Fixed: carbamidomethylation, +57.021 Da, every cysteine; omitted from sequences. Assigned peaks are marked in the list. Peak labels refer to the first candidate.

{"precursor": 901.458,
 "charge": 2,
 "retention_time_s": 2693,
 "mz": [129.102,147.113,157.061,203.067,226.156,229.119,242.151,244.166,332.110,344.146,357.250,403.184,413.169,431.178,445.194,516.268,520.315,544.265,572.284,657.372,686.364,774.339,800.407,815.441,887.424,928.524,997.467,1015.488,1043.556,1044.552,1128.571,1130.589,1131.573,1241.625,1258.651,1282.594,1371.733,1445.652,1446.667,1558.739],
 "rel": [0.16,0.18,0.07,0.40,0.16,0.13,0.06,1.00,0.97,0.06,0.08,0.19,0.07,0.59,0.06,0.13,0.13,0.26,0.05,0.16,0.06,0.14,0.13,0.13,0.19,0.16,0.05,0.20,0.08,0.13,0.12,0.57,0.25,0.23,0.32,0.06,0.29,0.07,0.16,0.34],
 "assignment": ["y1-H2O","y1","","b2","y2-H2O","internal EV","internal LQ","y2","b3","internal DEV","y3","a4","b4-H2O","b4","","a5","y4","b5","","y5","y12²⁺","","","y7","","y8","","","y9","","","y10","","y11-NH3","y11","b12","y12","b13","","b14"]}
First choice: SDEVLQSDLSAHYIPK
Assignment confidence: 99%
Mods: none
Elemental formula: C79H124N20O28
Monoisotopic mass: 1800.8894 Da
Organism: Homo sapiens
Measured neutral mass: 1800.901 Da
Residues whose order the peaks leave open: S1-D2, S10-A11

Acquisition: Sample from Homo sapiens. MS/MS fragmentation: HCD.